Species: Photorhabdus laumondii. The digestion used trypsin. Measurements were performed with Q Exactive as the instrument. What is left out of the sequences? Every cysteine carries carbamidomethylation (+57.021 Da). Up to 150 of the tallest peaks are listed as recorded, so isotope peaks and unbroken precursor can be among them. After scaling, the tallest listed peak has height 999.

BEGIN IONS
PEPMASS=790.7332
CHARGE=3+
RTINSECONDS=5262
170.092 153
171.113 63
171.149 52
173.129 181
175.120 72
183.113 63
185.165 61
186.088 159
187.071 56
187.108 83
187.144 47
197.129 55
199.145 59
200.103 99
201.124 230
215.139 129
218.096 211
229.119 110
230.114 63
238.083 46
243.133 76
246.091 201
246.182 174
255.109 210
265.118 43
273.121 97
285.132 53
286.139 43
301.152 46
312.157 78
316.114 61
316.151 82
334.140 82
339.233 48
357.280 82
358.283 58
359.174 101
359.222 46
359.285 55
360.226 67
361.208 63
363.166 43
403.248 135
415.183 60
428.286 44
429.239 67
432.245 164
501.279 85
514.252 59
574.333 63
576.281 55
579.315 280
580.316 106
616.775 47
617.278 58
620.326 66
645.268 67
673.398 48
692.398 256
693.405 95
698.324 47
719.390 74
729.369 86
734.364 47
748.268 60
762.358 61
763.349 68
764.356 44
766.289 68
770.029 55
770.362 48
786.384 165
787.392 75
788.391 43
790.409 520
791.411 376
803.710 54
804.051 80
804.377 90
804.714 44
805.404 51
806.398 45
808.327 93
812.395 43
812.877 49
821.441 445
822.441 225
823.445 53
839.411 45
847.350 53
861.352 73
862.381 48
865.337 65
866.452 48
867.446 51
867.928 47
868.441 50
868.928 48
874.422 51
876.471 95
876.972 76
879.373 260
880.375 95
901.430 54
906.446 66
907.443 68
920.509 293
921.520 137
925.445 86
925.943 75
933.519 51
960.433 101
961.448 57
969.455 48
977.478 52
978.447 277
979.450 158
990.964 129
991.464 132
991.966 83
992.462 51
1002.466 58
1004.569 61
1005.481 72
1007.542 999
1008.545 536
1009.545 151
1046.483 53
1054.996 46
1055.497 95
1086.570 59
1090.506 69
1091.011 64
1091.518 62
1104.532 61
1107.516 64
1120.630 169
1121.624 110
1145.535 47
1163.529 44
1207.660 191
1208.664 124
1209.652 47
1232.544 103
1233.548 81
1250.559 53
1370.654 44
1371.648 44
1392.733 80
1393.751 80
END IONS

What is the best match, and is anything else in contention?
#1 LSEGEEYAVGQSISVEIFADVK (confidence 99%)

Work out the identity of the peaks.
171.113	int AV
173.129	a2
183.113	b2-H2O
186.088	int GQ
187.071	int EG
187.108	int SV
201.124	b2
215.139	int EI-CO
229.119	int VE
243.133	int EI
246.182	y2
255.109	int GQS-H2O
273.121	int GQS
286.139	int ADV
312.157	b3-H2O
316.114	int EGE
316.151	int SVE
334.140	int FAD
361.208	y3
429.239	int ISVE
432.245	y4
579.315	y5
580.316	y5 M+1
617.278	a6
645.268	b6
692.398	y6
693.405	y6 M+1
808.327	b7
821.441	y7
822.441	y7 M+1
823.445	y7 M+2
879.373	b8
880.375	b8 M+1
920.509	y8
921.520	y8 M+1
960.433	b9-H2O
961.448	b9-H2O M+1
978.447	b9
979.450	b9 M+1
1007.542	y9
1008.545	y9 M+1
1009.545	y9 M+2
1120.630	y10
1121.624	y10 M+1
1163.529	b11
1207.660	y11
1208.664	y11 M+1
1209.652	y11 M+2
1232.544	b12-H2O
1233.548	b12-H2O M+1
1250.559	b12
1392.733	y13
1393.751	y13 M+1